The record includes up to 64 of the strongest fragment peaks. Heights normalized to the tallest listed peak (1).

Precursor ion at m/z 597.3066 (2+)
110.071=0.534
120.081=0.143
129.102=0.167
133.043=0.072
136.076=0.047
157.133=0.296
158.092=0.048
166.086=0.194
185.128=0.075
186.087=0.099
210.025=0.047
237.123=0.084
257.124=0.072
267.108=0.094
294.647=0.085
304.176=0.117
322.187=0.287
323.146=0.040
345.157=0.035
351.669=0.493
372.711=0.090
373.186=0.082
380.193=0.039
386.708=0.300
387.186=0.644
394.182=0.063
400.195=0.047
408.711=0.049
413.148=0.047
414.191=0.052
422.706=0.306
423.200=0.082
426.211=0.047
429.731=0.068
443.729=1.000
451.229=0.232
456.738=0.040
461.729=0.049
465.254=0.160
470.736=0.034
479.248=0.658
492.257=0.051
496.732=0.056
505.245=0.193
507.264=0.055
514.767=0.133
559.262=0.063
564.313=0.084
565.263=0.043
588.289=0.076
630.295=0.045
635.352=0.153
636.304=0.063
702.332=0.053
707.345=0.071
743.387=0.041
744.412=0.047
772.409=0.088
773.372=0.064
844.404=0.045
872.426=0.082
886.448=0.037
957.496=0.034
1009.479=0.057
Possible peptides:
1) AIHEIAHNAAF (99%)
Modifications: none
Formula: C54H80N16O15
Monoisotopic mass: 1192.5989 Da
Bond coverage: 9 of 10
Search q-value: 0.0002
Taxon: Homo sapiens
Neutral mass: 1192.599 Da
Marked peaks: H immonium at 110.071 | F immonium at 120.081 | a2 at 157.133 | NA-CO internal at 158.092 | y1 at 166.086 | b2 at 185.128 | NA internal at 186.087 | y2 at 237.123 | NAA internal at 257.124 | HE internal at 267.108 | b3-H2O at 304.176 | b3 at 322.187 | AHN internal at 323.146 | IHE internal at 380.193 | b7^2 at 386.708 | AHNA internal at 394.182 | b8^2 at 443.729 | b4 at 451.229 | b9-NH3^2 at 470.736 | b9^2 at 479.248 | y9-NH3^2 at 496.732 | y9^2 at 505.245 | b10^2 at 514.767 | y5 at 559.262 | b5 at 564.313 | y6 at 630.295 | b6 at 635.352 | y7 at 743.387 | a7 at 744.412 | b7 at 772.409 | y8 at 872.426 | b8 at 886.448 | b9 at 957.496 | y9 at 1009.479

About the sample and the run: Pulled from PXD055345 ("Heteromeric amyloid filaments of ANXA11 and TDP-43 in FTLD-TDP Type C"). The sample was prepared from Homo sapiens. Experimental condition: material: prefrontal cortex, sarkosyl-insoluble filament extract; clinical group: FTLD-TDP type C; extract: sarkosyl-insoluble, chymotrypsin digest; fraction: 3. The peptides result from digestion with chymotrypsin. The spectra come from Q Exactive Plus, and fragmentation was by HCD.